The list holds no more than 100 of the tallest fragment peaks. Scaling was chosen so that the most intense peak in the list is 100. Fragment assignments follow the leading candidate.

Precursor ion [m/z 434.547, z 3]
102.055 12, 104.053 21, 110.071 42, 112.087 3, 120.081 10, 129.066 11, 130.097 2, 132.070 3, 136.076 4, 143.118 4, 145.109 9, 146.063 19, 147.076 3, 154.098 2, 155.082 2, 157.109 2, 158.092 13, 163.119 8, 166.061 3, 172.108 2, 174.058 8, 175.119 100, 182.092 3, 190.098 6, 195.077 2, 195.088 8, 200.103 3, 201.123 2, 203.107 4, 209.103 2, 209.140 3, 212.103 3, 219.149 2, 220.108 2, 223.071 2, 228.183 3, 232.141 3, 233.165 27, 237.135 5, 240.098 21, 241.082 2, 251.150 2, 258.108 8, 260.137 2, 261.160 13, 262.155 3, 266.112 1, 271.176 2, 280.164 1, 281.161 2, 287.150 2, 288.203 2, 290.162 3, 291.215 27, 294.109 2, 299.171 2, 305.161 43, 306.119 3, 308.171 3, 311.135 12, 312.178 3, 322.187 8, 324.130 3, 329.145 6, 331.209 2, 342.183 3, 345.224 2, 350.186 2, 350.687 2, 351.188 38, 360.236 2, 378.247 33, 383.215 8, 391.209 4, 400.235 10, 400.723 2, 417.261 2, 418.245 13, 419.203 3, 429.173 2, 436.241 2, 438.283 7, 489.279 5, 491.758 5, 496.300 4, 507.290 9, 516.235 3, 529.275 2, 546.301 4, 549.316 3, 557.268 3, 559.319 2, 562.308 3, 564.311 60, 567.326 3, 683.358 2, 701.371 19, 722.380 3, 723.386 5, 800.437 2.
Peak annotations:
y1 +K(+144.10): 291.215
y2 +S: 378.247
y3 +E: 507.290
y4 +G: 564.311
y5 +H: 701.371
y5++: 351.188
y6 +V: 800.437
y6++: 400.723
y7++ +A: 436.241
b1 +(+42.01)-M: 174.058
y2-H2O: 360.236
y3-H2O: 489.279
y4-H2O: 546.301
y5-H2O: 683.358
y5-H2O++: 342.183
y8-NH3++: 491.758
a1: 146.063
int QAV: 299.171
int HGE-H2O: 306.119
int AVH: 308.171
int EQA-H2O: 311.135
int HGE: 324.130
int EQA: 329.145
immonium E: 102.055
immonium M: 104.053
immonium H: 110.071
whole tag: 145.109
Best match: (+42.01)-MEQAVHGESK(+144.10)
ID confidence: 0.99
Lower-ranked matches: n/a
PTMs: acetylation on the N-terminus and an iTRAQ 4-plex tag on K10; Molecular formula: C51[13C]3H88N15[15N]O19S; Explained intensity: 44%; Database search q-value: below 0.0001; Species: Mus musculus; Residues the ladder does not order: E2-Q3

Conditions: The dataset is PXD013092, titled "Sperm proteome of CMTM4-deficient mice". Sample species: Mus musculus. Conditions of this sample: material: sperm; itraq mix: Cmtm4 knockout and wild type. The digest was prepared with trypsin. Data were collected on Q Exactive.